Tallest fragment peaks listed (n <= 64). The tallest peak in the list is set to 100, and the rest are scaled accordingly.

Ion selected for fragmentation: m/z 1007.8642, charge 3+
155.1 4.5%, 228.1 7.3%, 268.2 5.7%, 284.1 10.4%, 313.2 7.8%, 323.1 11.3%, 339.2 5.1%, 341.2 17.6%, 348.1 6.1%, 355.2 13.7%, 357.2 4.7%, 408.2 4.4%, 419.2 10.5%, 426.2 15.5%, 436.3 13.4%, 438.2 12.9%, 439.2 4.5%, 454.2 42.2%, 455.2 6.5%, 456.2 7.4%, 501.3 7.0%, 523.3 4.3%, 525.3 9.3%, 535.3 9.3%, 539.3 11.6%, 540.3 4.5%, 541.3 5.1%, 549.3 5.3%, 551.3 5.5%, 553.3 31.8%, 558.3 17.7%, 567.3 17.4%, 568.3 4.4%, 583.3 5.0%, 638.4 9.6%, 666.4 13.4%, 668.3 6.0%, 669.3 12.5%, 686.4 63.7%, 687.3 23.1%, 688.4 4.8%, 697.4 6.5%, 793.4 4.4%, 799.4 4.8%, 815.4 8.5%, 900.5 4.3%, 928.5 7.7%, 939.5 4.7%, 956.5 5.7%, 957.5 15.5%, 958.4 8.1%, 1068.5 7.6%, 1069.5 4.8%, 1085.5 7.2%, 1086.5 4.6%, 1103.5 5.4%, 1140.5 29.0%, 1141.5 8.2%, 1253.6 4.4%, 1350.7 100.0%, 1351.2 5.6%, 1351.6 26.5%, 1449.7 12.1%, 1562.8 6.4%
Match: VQIDQDGSLVALEPGEATIQGTIPGIASNK
Estimated confidence: probable, 90%
Mods: none | Elemental formula: C130H217N35O47 | Theoretical neutral mass: 3020.5666 Da | Error: +1.4 ppm | Share of listed intensity explained: 50% | Bond coverage: 11 of 29 | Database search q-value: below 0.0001 | Species: Trichodesmium erythraeum | Precursor neutral mass: 3020.571 Da | Stretches of unproven order: V1-Q2, Q5-L9, V10-I19, P24-I26, S28-K30
Annotated peaks: y3 348.1, y4 419.2, y7 686.4, y8 799.4, y9 900.5, y10 957.5, y11 1085.5, b2 228.1, b3 341.2, b4 456.2, b9 956.5, y7-H2O 668.3, y7-NH3 669.3, y11-NH3 1068.5, b3-H2O 323.1, b4-H2O 438.2, b5-NH3 567.3, b13-H2O 1350.7, a3 313.2, a8 815.4, a9 928.5, b5-NH3 isotope 568.3, y7 isotope 687.3, y10 isotope 958.4, y11-NH3 isotope 1069.5, y11 isotope 1086.5

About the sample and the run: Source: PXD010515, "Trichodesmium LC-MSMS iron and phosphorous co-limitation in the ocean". Species: Trichodesmium erythraeum IMS101. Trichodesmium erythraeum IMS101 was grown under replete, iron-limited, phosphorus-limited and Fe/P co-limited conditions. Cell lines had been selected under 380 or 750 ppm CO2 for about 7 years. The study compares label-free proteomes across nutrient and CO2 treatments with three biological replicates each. The sample: strain: IMS101. Proteolysis was carried out with trypsin. Measured on Orbitrap Fusion. The fragment scans are low resolution (about ±0.5 m/z).